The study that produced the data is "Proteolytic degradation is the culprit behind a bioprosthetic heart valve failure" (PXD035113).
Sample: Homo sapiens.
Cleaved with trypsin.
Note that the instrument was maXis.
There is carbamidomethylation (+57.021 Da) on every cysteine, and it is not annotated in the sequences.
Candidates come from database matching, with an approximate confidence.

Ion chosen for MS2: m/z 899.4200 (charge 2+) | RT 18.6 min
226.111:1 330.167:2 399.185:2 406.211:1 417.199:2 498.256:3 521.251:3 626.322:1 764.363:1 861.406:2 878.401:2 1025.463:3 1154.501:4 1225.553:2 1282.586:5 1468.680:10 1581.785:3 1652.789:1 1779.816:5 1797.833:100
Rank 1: SEISVGAEFNKDDCVK, near certain, 99%
Calculated mass: 1796.8251 Da; Precursor mass error: +0.2 ppm; Share of listed intensity explained: 92%; Cleavages seen: 10 of 15; Protein match: Complement component C9 (C9, P02748); Location: 392-407; Precursor neutral mass: 1796.825 Da; Residues the ladder does not order: S1-E2, K11-D13, C14-K16
Fragment annotation: 330.167 b3, 399.185 b4-H2O, 406.211 y3, 417.199 b4, 498.256 b5-H2O, 626.322 b7-H2O, 764.363 y6, 878.401 y7, 1025.463 y8, 1154.501 y9, 1225.553 y10, 1282.586 y11, 1468.680 y13, 1581.785 y14, 1797.833 p